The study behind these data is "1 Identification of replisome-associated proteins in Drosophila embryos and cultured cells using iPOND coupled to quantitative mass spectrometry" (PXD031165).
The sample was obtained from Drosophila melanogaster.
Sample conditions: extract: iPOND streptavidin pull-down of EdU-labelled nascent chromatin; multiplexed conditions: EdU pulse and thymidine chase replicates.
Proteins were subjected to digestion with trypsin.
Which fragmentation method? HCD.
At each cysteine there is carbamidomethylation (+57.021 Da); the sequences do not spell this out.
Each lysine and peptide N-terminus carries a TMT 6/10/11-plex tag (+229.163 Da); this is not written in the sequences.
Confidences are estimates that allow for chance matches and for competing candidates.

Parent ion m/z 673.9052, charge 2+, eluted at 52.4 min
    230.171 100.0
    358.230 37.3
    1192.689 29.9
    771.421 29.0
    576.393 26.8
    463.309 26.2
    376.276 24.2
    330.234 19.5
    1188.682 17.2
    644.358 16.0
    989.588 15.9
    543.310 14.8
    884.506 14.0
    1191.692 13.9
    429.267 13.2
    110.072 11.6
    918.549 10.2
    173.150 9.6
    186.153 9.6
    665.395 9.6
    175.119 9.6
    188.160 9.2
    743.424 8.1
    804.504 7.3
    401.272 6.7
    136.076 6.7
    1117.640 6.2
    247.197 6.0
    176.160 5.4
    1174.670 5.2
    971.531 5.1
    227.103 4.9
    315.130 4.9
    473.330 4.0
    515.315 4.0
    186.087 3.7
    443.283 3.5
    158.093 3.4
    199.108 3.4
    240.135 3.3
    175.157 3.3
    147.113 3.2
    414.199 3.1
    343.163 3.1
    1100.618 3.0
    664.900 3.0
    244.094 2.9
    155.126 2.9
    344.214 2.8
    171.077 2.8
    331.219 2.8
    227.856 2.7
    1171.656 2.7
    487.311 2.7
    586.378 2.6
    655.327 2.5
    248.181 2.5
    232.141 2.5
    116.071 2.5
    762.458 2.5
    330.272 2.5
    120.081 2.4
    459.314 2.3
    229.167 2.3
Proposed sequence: QANEVLSK
How sure: 0.99
Alternative assignments: none
Chemical formula: C53[13C]8H105N13[15N]2O18; Error: -0.9 ppm; Matched intensity: 64%; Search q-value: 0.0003; Species: Drosophila melanogaster; Order taken from the database: E4-V5
Ion assignments: 158.093 int. AN-CO, 186.087 int. AN, 230.171 cleaved tag, 244.094 int. NE, 315.130 int. ANE, 330.234 a1, 343.163 int. NEV, 358.230 b1, 376.276 y1, 401.272 a2, 414.199 int. ANEV, 429.267 b2, 463.309 y2, 515.315 a3, 543.310 b3, 576.393 y3, 655.327 b4-NH3, 664.900 prec-H2O^2+, 665.395 prec-NH3^2+, 743.424 a5, 771.421 b5, 804.504 y5, 884.506 b6, 918.549 y6, 971.531 b7, 989.588 y7